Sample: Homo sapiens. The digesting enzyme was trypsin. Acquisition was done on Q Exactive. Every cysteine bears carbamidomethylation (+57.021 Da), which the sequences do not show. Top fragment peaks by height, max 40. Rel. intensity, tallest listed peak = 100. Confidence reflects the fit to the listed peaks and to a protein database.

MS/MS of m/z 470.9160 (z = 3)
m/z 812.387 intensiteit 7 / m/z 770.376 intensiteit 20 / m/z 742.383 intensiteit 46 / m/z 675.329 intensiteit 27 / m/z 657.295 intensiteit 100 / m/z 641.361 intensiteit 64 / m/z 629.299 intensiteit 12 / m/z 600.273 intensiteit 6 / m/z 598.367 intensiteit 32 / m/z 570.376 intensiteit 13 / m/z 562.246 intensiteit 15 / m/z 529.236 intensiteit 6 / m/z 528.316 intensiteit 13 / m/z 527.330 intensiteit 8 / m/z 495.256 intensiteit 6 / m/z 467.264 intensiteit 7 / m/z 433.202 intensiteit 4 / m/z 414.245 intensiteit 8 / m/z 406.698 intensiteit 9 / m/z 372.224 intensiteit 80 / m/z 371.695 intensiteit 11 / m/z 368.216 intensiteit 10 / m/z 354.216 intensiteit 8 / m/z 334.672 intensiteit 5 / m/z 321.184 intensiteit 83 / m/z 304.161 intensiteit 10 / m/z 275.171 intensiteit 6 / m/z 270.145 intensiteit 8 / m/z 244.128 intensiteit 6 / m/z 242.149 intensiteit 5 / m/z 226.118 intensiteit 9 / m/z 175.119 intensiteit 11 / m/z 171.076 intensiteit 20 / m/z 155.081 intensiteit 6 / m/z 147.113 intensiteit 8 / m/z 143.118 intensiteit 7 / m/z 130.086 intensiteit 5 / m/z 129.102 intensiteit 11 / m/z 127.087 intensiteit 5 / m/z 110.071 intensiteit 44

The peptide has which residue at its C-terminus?
Lysine (K).

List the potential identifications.
GERGEAGIP[Oxidation]GVPGAK (0.90)

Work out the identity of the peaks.
| m/z | ion |
|---|---|
| 147.113 | y1 |
| 275.171 | y3 |
| 372.224 | y4 |
| 528.316 | y6 |
| 641.361 | y7 |
| 321.184 | y7++ |
| 529.236 | b5 |
| 600.273 | b6 |
| 657.295 | b7 |
| 770.376 | b8 |
| 129.102 | y1-H2O |
| 130.086 | y1-NH3 |
| 354.216 | y4-H2O |
| 629.299 | a7 |
| 742.383 | a8 |
| 127.087 | int PG-CO |
| 155.081 | int PG |
| 171.076 | int P[Oxidation]G |
| 226.118 | int PGA |
| 242.149 | int AGI |
| 270.145 | int P[Oxidation]GV |
| 495.256 | int P[Oxidation]GVPGA |

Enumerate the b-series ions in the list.
b5, b6, b7 and b8.

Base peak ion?
m/z 657.295 corresponds to b7, i.e. the first 7 residues (GERGEAG), charge 1+.

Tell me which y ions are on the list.
y1, y3, y4, y6 and y7.

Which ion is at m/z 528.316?
m/z 528.316 corresponds to y6, i.e. the last 6 residues (GVPGAK), charge 1+.